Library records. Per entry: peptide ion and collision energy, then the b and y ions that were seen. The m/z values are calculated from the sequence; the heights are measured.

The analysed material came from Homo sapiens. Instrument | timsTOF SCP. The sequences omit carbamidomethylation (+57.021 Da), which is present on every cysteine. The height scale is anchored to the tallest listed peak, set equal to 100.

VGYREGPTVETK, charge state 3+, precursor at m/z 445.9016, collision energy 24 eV
* 248.160  23 "y2"
* 337.690  29 "y6^2"
* 366.200  22 "y7^2"
* 377.203  15 "y3"
* 476.262  14 "b4"
* 476.271  29 "y4"
* 577.319  18 "y5"
* 590.304  22 "y10^2"
* 595.296  25 "b11^2"
* 605.304  26 "b5"
* 618.815  100 "y11^2"
* 662.326  11 "b6"
* 674.372  13 "y6"
* 731.393  22 "y7"
* 860.426  18 "b8"
* 959.495  17 "b9"

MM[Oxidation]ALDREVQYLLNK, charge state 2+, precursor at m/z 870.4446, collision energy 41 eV
* 261.156  37 "y2"
* 279.083  100 "b2"
* 374.240  77 "y3"
* 650.387  82 "y5"
* 962.443  60 "b8"
* 1090.502  72 "b9"
* 1366.649  66 "b11"

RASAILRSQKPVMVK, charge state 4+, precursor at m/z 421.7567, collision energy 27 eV
* 287.175  99 "y5^2"
* 315.178  77 "b3"
* 377.222  81 "y3"
* 384.746  69 "b7^2"
* 386.215  71 "b4"
* 428.262  100 "b8^2"
* 476.290  51 "y4"
* 499.299  38 "b5"
* 556.338  95 "b10^2"
* 573.343  32 "y5"

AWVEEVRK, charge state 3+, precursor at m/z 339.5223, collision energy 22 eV
* 258.124  59 "b2"
* 303.214  46 "y2"
* 380.222  100 "y6^2"
* 402.282  44 "y3"
* 531.325  93 "y4"
* 660.367  92 "y5"
* 759.436  39 "y6"

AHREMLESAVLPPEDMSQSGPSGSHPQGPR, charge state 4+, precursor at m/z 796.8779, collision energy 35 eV
* 434.211  5 "b7^2"
* 477.727  47 "b8^2"
* 510.254  34 "y10^2"
* 513.245  100 "b9^2"
* 538.765  42 "y11^2"
* 554.305  59 "y5"
* 562.779  74 "b10^2"
* 619.322  71 "b11^2"
* 667.848  41 "b12^2"
* 691.363  15 "y6"
* 738.372  51 "b6"
* 867.414  43 "b7"
* 925.908  42 "y18^2"
* 974.434  55 "y19^2"
* 1019.502  23 "y10"
* 1025.483  29 "b9"
* 1030.976  56 "y20^2"
* 1124.552  23 "b10"
* 1237.636  16 "b11"

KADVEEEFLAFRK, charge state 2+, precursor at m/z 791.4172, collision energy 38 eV
* 315.166  74 "b3"
* 414.235  79 "b4"
* 450.282  98 "y3"
* 521.319  97 "y4"
* 543.277  100 "b5"
* 634.404  84 "y5"
* 672.320  80 "b6"
* 781.472  87 "y6"
* 801.362  58 "b7"
* 910.515  47 "y7"
* 948.431  46 "b8"
* 1039.557  78 "y8"
* 1168.600  99 "y9"